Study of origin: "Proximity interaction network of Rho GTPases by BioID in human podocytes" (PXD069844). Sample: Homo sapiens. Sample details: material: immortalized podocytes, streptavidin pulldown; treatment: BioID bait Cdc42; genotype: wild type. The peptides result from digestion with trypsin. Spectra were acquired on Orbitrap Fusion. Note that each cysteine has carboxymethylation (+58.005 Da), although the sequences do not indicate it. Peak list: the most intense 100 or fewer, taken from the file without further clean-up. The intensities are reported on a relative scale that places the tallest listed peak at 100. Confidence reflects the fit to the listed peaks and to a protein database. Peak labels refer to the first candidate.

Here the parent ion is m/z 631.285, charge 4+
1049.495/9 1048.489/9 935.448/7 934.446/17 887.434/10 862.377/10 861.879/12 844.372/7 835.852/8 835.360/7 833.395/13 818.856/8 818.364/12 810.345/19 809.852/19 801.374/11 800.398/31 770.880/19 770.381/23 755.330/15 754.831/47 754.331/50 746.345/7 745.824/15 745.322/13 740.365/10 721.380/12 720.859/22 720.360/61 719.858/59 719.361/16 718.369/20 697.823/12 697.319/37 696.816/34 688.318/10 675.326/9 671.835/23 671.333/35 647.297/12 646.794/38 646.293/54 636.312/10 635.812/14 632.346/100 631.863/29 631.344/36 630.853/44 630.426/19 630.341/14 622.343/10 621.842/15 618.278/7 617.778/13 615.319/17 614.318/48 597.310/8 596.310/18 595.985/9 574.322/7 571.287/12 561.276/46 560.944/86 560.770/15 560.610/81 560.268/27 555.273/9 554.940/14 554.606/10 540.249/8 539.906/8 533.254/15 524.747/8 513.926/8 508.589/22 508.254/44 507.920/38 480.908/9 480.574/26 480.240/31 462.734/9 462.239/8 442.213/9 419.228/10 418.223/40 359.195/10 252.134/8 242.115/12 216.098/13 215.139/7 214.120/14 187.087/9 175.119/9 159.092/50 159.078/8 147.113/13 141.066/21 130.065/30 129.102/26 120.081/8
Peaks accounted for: [(175.119, "y(1)"), (418.223, "y(3)"), (533.254, "y(4)"), (718.369, "y(6)"), (833.395, "y(7)"), (934.446, "y(8)"), (1048.489, "y(9)"), (524.747, "y(9)^2+"), (560.268, "y(10)^2+"), (617.778, "y(11)^2+"), (646.293, "y(12)^2+"), (696.816, "y(13)^2+"), (754.331, "y(14)^2+"), (818.364, "y(15)^2+"), (861.879, "y(16)^2+"), (359.195, "b(3)"), (614.318, "b(6)"), (800.398, "b(7)"), (887.434, "b(8)"), (508.254, "b(9)^2+"), (745.322, "y(14)-H2O^2+"), (745.824, "y(14)-NH3^2+"), (809.852, "y(15)-NH3^2+"), (596.310, "b(6)-H2O"), (442.213, "PSAW internal"), (159.092, "imm(W)"), (419.228, "y(3) isotope"), (560.770, "y(10)^2+ isotope"), (597.310, "b(6)-H2O isotope"), (615.319, "b(6) isotope"), (618.278, "y(11)^2+ isotope"), (646.794, "y(12)^2+ isotope"), (647.297, "y(12)^2+ 2nd isotope"), (697.319, "y(13)^2+ isotope"), (697.823, "y(13)^2+ 2nd isotope"), (754.831, "y(14)^2+ isotope"), (755.330, "y(14)^2+ 2nd isotope"), (862.377, "y(16)^2+ isotope"), (935.448, "y(8) isotope"), (1049.495, "y(9) isotope")]
Candidate: KTEPSAWSQDTGDANTN[Deamidated]GKDWGR
Estimated probability: 98%
Not ruled out: -
PTMs: deamidation on N17 | Elemental formula: C105H156N32O41 | Intensity explained: 40% | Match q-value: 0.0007 | Protein match: Protein LYRIC (MTDH, Q86UE4) | Location: 316-338 | Species: Homo sapiens | Measured neutral mass: 2521.111 Da | Residues the ladder does not order: K1-E3, P4-A6, G18-K19, W21-G22